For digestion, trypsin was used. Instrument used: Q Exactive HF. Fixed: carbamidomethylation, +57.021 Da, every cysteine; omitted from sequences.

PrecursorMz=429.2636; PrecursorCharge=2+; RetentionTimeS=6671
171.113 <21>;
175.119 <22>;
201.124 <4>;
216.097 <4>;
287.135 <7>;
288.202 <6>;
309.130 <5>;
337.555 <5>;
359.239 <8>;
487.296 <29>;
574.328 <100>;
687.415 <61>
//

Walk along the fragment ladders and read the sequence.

Precursor: m/z 429.2636; charge: 2+; neutral mass: 856.513 Da.

y fragments, read from the C-terminus, starting with one water and one proton (19.018):
y1 175.119: +156.101 = R
y2 288.202: +113.083 = L/I
y3 359.239: +71.037 = A
y4 487.296: +128.057 = Q
y5 574.328: +87.032 = S
y6 687.415: +113.087 = L/I
From the last y ion up to MH+: 170.10 = a gap that may be A + V, or G + L/I (this step gives no order)

What the steps support is [170.10]LSQALR; they leave the rest open. Each L may be isoleucine.

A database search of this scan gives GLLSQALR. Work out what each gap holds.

170.10: GL, 170.106 by calculation
The peptide's calculated mass is 856.513 Da.

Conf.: almost certain, 99%
Ions assigned:
  171.11 b2
  175.12 y1
  201.12 LS internal
  216.10 SQ internal
  287.14 SQA internal
  288.20 y2
  359.24 y3
  487.30 y4
  574.33 y5
  687.42 y6